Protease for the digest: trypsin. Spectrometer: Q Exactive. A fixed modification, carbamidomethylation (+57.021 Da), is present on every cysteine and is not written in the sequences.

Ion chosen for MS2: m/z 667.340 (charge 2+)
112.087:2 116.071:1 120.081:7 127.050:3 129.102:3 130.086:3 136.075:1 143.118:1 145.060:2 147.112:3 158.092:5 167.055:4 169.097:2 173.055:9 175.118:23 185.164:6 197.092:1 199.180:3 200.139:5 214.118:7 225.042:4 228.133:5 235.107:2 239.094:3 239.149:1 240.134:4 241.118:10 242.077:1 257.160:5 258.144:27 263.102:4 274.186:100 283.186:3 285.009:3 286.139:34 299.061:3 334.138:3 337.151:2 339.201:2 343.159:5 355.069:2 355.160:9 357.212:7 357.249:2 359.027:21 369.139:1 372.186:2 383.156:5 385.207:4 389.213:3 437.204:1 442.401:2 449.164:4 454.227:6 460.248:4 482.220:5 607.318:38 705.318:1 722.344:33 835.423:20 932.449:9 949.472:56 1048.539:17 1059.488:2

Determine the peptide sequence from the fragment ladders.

Precursor m/z 667.340, charge 2+, neutral mass 1332.665 Da.

From a start of water plus a proton (19.018), the y ions read from the C-terminal end:
y1 175.118: +156.100 = R
y2 274.186: +99.068 = V
y3 389.213: +115.027 = D
y4 460.248: +71.035 = A
y5 607.318: +147.070 = F
y6 722.344: +115.026 = D
y7 835.423: +113.079 = L/I
y8 949.472: +114.049 = N
y9 1048.539: +99.067 = V
The gap from the last y ion to the whole peptide (MH+) is 285.13, which corresponds to possibly E + R, or V + W

b-ion ladder, read starting at the N-terminus, from a single proton (1.007):
b2 173.055: +172.048 = possibly D + G
b3 286.139: +113.084 = L/I
b4 385.207: +99.068 = V

Sequence with mass gaps: {172.048}LVNLDFADVR. Read L as L or I.

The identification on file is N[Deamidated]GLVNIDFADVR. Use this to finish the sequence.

172.048: N[Deamidated]G, 172.048 by calculation
The whole peptide comes to 1332.667 Da, against 1332.665 measured.

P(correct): 98%
Fragment ions:
175.118: y1 +R
274.186: y2 +V
389.213: y3 +D
460.248: y4 +A
607.318: y5 +F
722.344: y6 +D
835.423: y7 +I
949.472: y8 +N
1048.539: y9 +V
173.055: b2 +N[Deamidated]G
286.139: b3 +L
385.207: b4 +V
158.092: y1-NH3
257.160: y2-NH3
372.186: y3-NH3
705.318: y6-NH3
932.449: y8-NH3
482.220: b5-NH3
145.060: a2
258.144: a3
357.212: a4
200.139: int. NI-CO
214.118: int. VN
228.133: int. NI
235.107: int. DF-CO
263.102: int. DF
334.138: int. DFA
343.159: int. NID
449.164: int. DFAD
112.087: imm. R-NH3
120.081: imm. F